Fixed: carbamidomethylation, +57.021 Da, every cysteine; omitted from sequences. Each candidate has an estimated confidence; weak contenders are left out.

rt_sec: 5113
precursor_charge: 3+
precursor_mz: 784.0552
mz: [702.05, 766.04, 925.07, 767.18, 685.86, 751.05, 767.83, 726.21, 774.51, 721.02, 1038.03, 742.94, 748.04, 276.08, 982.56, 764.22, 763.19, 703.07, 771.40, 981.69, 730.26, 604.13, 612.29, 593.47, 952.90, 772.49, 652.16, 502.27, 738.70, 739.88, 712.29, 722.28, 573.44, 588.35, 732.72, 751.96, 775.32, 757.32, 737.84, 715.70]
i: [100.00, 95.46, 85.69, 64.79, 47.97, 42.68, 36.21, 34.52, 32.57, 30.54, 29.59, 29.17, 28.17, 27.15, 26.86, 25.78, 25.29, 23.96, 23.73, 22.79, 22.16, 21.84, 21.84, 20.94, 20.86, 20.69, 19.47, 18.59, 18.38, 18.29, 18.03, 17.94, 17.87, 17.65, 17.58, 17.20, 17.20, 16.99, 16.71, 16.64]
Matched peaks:
y5	593.47
y6 +Q	721.02
y13++	726.21
y17++	925.07
b4	502.27
b6 +PM	730.26
b13++	715.70
b14++ +A	751.05
b17++ +QQF	952.90
b6-H2O	712.29
y2 or b2	276.08
y18++ or b18++	981.69
y19++ or b19++	1038.03
Interpretation: DCLLPMGLTSENVAQQFGITR
Estimated probability: 0.90
PTMs: only the fixed ones
Monoisotopic mass: 2349.1457 Da
Share of listed intensity explained: 32%
Backbone bonds with an ion: 8 of 20
Measured neutral mass: 2349.144 Da

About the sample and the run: The protein sample was treated with trypsin for digestion. The technique used to fragment the peptides was CID. Low-resolution MS/MS; allow 0.5 m/z on fragment masses.